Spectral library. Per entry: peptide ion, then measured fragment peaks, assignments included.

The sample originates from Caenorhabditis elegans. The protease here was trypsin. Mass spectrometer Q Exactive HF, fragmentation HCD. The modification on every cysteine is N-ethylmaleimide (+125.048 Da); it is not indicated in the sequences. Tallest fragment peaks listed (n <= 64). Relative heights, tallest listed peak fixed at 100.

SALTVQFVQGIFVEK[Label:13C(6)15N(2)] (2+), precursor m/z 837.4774
120.0810 39 = Imm-F
129.1025 21
131.0816 14 = a2
136.0758 19
155.0703 9
155.1271 12 = y1
159.0765 31 = b2
173.1286 19 = int(TV-CO)
187.1442 8 = int(LT-CO)
197.1286 18 = int(LT-H2O)
201.1235 17 = int(TV)
215.1394 22 = int(LT)
227.1390 10
228.1343 18 = int(VQ)
233.1650 7
244.1292 8
254.1498 7 = b3-H2O
266.1594 15 = y2-H2O
268.1656 10
272.1606 40 = b3
276.1338 7 = int(QF)
284.1700 28 = y2
296.1973 10
318.1815 9 = int(GIF)
323.1707 7
329.1822 14 = int(TVQ)
337.1870 10
341.1822 21
355.1978 100 = b4-H2O
373.2085 48 = b4
375.2029 13 = int(VQF)
383.2384 18 = y3
409.2444 8
417.2497 7 = int(GIFV)
426.2708 11
436.2560 9
444.2819 8 = a5
454.2663 46 = b5-H2O
472.2784 8 = b5
530.3068 53 = y4
543.2556 8
545.3091 11
592.8309 12 = y10-H2O²⁺
643.3936 7 = y5
646.3529 23
656.3392 8
699.4092 7
700.4122 55 = y6
729.3925 7 = b7-H2O
747.4081 8 = b7
759.4351 11
810.4578 7 = y7-H2O
811.4449 23 = y7-NH3
828.4698 43 = y7
919.5031 7
927.5395 58 = y8
1073.6073 7
1074.6078 74 = y9
1184.6538 11 = y10-H2O
1185.6420 41 = y10-NH3
1201.6635 7
1202.6680 89 = y10
1301.7377 43 = y11
1402.7842 27 = y12
ID confidence: 90%

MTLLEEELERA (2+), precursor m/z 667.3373
97.1967 4
97.2684 5
101.0713 6
102.0553 7 = Imm-E
104.0532 22 = Imm-M
110.0716 24
112.0760 5
120.0810 37
129.1024 25
133.0607 8
133.0861 6
136.0757 26
143.1181 4
159.0765 5
159.0914 7
160.0791 30
166.0861 6
173.1285 8
187.1442 12 = int(TL-CO)
191.1179 5
197.1285 8 = int(TL-H2O)
199.1806 31 = int(LL-CO)
201.1231 6
205.1005 29 = a2
215.0849 53 = b2-H2O
215.1390 16 = int(TL)
223.1078 5
227.1754 18 = int(LL)
229.1548 6
233.0954 37 = b2
235.0746 4
239.0950 5
243.1334 10 = int(LE)
244.0928 8
246.1561 13 = y2
249.1230 5
328.1689 67 = b3-H2O
328.2220 4 = int(TLL)
346.1795 25 = b3
355.0703 6
359.0284 26
375.1994 9 = y3
379.2361 6
392.2441 9
394.2190 6
398.1379 5
429.0886 6
431.2692 7
434.7700 8
454.7861 8
455.8938 5
488.2830 16 = y4
617.3258 22 = y5
746.3679 56 = y6
787.4313 34
830.3370 6
857.3992 12 = y7-H2O
875.4108 100 = y7
929.4062 9
957.5389 6
988.4951 78 = y8
1070.6245 5
1101.5795 43 = y9
1202.6265 12 = y10
ID confidence: 99%

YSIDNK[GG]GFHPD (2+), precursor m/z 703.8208
101.0713 4
110.0715 14 = Imm-H
120.0809 5 = Imm-F
129.1023 7
136.0757 84 = Imm-Y
144.1019 5
169.0971 5
173.1284 22 = int(SI-CO)
178.0862 7
185.0920 5
201.1233 15 = int(SI)
223.1076 48 = a2
229.1182 8 = int(ID)
231.0974 100 = y2
233.0919 11 = b2-H2O
235.1189 5 = int(HP)
251.1025 53 = b2
282.1811 6
285.1346 5 = int(FH)
316.1503 6 = int(SID)
342.1560 19 = int(GFH)
346.1762 13 = b3-H2O
350.1457 9 = y3-H2O
368.1563 28 = y3
386.1741 5
464.7169 6 = y7²⁺
472.2147 4 = int(DNK[GG])
477.2430 4
479.2143 8 = b4
515.2240 6 = y4
516.2667 7
517.2700 18
522.2286 9 = y8²⁺
550.2634 4
565.2672 4
565.7750 5
570.2610 4 = y9-NH3²⁺
572.2463 46 = y5
574.7806 36
578.7728 17 = y9²⁺
584.2946 7 = int(K[GG]GFH)
622.2882 10 = y10²⁺
646.7979 8
694.8202 4 = p-H2O²⁺
695.3113 6 = p-NH3²⁺
698.3375 11
785.3723 5
806.3995 6
813.3632 20
814.3819 21 = y6
835.3943 6 = b6
893.4336 9
926.4474 13
928.4270 27 = y7
964.4689 7
1013.4822 7
1025.4449 5 = y8-H2O
1026.4296 10 = y8-NH3
1043.4543 65 = y8
1051.5015 9
1148.5544 17 = a9
1156.5392 19 = y9
1176.5441 17 = b9
1243.5704 12 = y10
ID confidence: 99%

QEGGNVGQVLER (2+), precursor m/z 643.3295
101.0713 10 = a1
102.0553 5 = Imm-E
110.0716 5
120.0810 7
129.0660 4
129.1023 12
136.0758 7
147.0763 3
147.1128 5
159.0917 3
173.0924 3
173.1286 3
175.1190 20 = y1
184.0730 7
185.1648 5 = int(VL-CO)
186.1238 3 = int(NV-CO)
195.0765 5
201.1233 4
209.1286 3
212.1030 9
213.0870 6
213.1596 6 = int(VL)
214.1187 4 = int(NV)
215.1390 3
228.1341 4 = int(QV)
229.0931 16 = int(GGN)
230.1134 16 = a2
240.0978 11 = b2-H2O
241.0819 11 = b2-NH3
254.1494 4
258.1084 13 = b2
271.1399 5 = int(GNV)
283.1402 4
285.1550 3 = int(VGQ)
288.2030 6
298.1035 8 = b3-NH3
304.1612 13 = y2
355.1246 6 = b4-NH3
398.2397 3 = int(GQVL)
400.2195 3 = y3-NH3
417.2455 18 = y3
424.1458 7
441.1726 3
451.1569 4
468.1840 4 = b5-H2O
469.1677 19 = b5-NH3
512.3196 3
516.3148 14 = y4
523.2142 6
540.2415 3
568.2361 16 = b6-NH3
625.3190 7
625.8135 7
634.3232 100 = p-H2O²⁺
635.3105 5
684.3694 4 = y6-NH3
701.3943 75 = y6
711.3802 3
800.4628 18 = y7
810.4467 3
914.5071 5 = y8
971.5266 5 = y9
1028.5492 39 = y10
1157.5948 6 = y11
ID confidence: 99%

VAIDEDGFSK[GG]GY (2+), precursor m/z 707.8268
102.0553 9 = Imm-E
110.0716 8
120.0809 10 = Imm-F
129.1023 16
136.0757 20 = Imm-Y
143.1179 66 = a2
157.1335 15 = int(AI-CO)
159.0915 8
165.0546 6
171.1127 100 = b2
182.0812 26 = y1
183.1493 5
185.1286 9 = int(AI)
193.0973 14
201.1234 14 = int(ID-CO)
229.1182 24 = int(ID)
239.1026 39 = y2
239.1755 9
243.1450 9
245.0768 11 = int(DE)
255.1346 5
271.1401 11
284.1969 10 = b3
295.1400 14
300.1547 8 = int(AID)
300.1670 7 = int(K[GG]G)
330.1773 21 = int(SK[GG])
358.1608 6 = int(IDE)
358.1953 9
387.1988 11 = int(SK[GG]G)
389.2510 5
399.2235 10 = b4
403.1618 9
435.3326 15
453.3435 46
473.1870 6 = int(IDED)
481.2408 36 = y3
491.2908 8
509.2636 18
516.2556 6
534.2676 10 = int(GFSK[GG])
536.1989 7
564.1937 13
568.2726 37 = y4
575.3147 14
592.3087 7
649.2936 10 = y11-H2O²⁺
715.3395 5 = y5
769.3617 8
771.4257 11
772.3601 15 = y6
803.4246 7
875.3515 9
887.3872 13 = y7
893.3638 13
932.4663 6
950.3863 7
988.4382 5
998.4242 5 = y8-H2O
1006.4496 10
1016.4309 12 = y8
1131.4600 29 = y9
1244.5457 13 = y10
1315.5837 9 = y11
ID confidence: 99%

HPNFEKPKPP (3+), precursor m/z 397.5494
83.0611 3
84.0449 6 = Imm-E-H2O
84.0813 25 = Imm-K-NH3
86.0970 16
97.1978 6
99.3041 8
102.0554 14 = Imm-E
110.0716 100 = Imm-H
110.0745 2
110.0754 2
116.0708 36 = y1
120.0809 15 = Imm-F
129.1024 59
136.0757 5
138.0660 4
143.1180 4
175.1189 35
184.0734 2
184.1080 3 = int(PN-CO)
195.1127 65 = y2-H2O
212.1030 15 = int(PN)
213.1233 88 = y2
219.6391 6 = y4²⁺
226.1549 22 = int(KP)
234.1346 9
235.1188 20 = b2
240.1342 7
251.1025 6
254.1496 6
270.1562 3
272.1717 39
331.1513 15 = b3-H2O
349.1617 5 = b3
354.2503 3 = int(KPK)
359.1715 7 = int(PNF)
359.1939 5
379.2091 4
380.1927 17
416.7086 3 = b7-H2O²⁺
421.2321 6
438.2714 10 = y4
451.3028 2 = int(KPKP)
468.2354 2 = a4
469.7579 7 = y8-H2O²⁺
478.2190 4 = b4-H2O
479.2652 5
480.7563 10 = b8-H2O²⁺
488.2134 6 = int(PNFE)
489.7619 11 = b8²⁺
496.2303 8 = b4
516.3149 3
527.2900 11 = y9²⁺
529.7816 3
538.2886 5 = b9²⁺
547.2927 4
547.7952 4
566.3655 3 = y5
607.2623 6 = b5-H2O
616.3118 6 = int(PNFEK)
625.2687 5 = b5
713.3618 4 = int(PNFEKP)
735.3591 4 = b6-H2O
841.4579 7
956.5175 4 = y8
ID confidence: 99%